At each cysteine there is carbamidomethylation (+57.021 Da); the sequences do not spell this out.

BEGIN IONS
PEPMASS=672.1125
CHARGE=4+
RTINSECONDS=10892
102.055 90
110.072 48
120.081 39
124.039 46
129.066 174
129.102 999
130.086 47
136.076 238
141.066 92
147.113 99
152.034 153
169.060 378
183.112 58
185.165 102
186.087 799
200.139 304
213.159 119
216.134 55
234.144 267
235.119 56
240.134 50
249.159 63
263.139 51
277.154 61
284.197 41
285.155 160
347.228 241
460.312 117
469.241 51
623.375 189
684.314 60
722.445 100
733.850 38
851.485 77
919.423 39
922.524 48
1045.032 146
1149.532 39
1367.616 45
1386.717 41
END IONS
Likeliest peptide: GQVLAKPGSINPHTDFTAEVYILSK
Certainty: very strong
Modified residues: none; Formula: C122H193N31O37; Monoisotopic mass: 2684.4174 Da; Precursor error: +1.3 ppm; Matched intensity: 86%; Bonds covered: 12 of 24; Precursor neutral mass: 2684.421 Da; Order not shown by the fragments: G1-Q2, L4-K6, P7-H13, T14-T17
Peak annotations: 129.102: y1-H2O, 186.087: b2, 169.060: b2-NH3, 200.139: int. AK, 234.144: y2, 347.228: y3, 136.076: imm. Y, 623.375: y5, 285.155: b3, 1045.032: y19²⁺, 213.159: int. VL, 460.312: y4, 185.165: int. VL-CO, 722.445: y6, 147.113: y1, 102.055: imm. E, 851.485: y7, 249.159: int. YI-CO, 277.154: int. YI, 235.119: int. PH, 216.134: y2-H2O, 469.241: int. PGSIN, 263.139: int. VY, 922.524: y8, 110.072: imm. H, 130.086: y1-NH3, 1386.717: y12, 284.197: int. VLA, 120.081: imm. F

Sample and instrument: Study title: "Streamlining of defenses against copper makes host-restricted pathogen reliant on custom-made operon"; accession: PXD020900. The sample was taken from Bordetella bronchiseptica. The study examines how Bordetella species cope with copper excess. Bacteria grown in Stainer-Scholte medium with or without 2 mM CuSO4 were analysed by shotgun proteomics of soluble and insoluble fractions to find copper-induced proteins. French press lysis; ultracentrifugation into soluble and insoluble fractions; short SDS-PAGE stacking, one gel slice per sample, in-gel trypsin digestion; nanoLC C18 500 mm, 170 min gradient; Q Exactive HCD top-15 DDA. Conditions of this sample: material: cells; medium: Stainer-Scholte medium. The proteins were cleaved with trypsin. MS instrument: Q Exactive.